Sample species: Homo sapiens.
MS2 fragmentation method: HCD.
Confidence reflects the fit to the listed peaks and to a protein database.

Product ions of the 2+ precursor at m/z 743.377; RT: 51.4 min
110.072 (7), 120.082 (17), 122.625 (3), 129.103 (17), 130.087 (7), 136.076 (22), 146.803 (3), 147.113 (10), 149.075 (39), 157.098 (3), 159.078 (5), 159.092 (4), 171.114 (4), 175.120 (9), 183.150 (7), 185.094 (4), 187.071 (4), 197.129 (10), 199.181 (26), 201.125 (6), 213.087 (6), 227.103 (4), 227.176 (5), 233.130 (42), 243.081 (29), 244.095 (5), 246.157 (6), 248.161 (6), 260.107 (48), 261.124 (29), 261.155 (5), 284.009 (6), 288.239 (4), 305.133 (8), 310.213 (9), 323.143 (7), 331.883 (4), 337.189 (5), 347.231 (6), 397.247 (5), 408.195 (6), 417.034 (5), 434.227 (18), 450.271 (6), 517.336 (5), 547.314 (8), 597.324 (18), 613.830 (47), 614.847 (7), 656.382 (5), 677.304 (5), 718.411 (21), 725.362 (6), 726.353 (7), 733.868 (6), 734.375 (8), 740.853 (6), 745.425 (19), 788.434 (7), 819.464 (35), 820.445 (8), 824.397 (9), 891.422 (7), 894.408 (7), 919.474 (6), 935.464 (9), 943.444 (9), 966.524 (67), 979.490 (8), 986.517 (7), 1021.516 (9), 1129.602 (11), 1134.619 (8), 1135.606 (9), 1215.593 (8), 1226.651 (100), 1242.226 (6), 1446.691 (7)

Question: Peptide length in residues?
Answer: The peptide has 13 residues.

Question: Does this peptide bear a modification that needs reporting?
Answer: Negative.

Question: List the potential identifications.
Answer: MQPYFTSNGLVTK [99%]

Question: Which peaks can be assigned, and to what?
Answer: 120.082 (immonium F); 129.103 (y(1)-H2O); 130.087 (y(1)-NH3); 136.076 (immonium Y); 147.113 (y(1)); 171.114 (GL internal); 201.125 (VT internal); 233.130 (PY-CO internal); 243.081 (b(2)-NH3); 248.161 (y(2)); 260.107 (b(2)); 261.124 (PY internal); 347.231 (y(3)); 408.195 (PYF internal); 517.336 (y(5)); 613.830 (y(11)++); 718.411 (y(7)); 734.375 (precursor-H2O++); 819.464 (y(8)); 966.524 (y(9)); 1129.602 (y(10)); 1226.651 (y(11))

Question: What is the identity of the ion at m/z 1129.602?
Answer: The peak at m/z 1129.602 is the ion y(10), which here means the last 10 residues (YFTSNGLVTK), charge 1+.

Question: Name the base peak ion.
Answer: That peak, m/z 1226.651, is y(11): the last 11 residues (PYFTSNGLVTK), charge 1+.